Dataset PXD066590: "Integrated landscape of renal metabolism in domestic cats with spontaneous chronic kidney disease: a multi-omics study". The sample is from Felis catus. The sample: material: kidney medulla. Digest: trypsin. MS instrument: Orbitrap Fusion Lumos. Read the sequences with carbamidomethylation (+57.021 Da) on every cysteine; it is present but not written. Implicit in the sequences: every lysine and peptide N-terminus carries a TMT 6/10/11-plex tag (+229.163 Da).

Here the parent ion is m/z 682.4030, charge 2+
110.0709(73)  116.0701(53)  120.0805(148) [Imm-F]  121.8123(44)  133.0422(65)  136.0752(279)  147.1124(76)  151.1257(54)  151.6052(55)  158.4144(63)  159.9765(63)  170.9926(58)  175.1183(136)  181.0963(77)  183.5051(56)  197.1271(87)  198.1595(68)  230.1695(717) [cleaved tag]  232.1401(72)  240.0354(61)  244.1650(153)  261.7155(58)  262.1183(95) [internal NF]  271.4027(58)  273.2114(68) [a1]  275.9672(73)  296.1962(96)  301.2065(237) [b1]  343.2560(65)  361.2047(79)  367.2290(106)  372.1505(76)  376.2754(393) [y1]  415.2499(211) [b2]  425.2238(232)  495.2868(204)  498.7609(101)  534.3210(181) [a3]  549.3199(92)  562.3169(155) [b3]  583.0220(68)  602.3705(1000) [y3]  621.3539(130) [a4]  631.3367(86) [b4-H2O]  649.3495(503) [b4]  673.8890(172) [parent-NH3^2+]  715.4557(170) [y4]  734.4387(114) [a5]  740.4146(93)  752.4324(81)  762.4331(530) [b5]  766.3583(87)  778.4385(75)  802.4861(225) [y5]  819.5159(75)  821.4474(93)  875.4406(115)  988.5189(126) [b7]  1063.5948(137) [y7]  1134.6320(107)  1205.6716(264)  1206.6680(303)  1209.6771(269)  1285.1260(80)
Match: ANFSLPEK
Confidence: 99%
Modifications: only the fixed ones | Matched intensity: 54% | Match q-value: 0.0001 | Source protein: Uncharacterized protein (HNRNPUL2, A0ABI7YLJ9) | Neutral mass: 1362.791 Da | Stretches of unproven order: P6-E7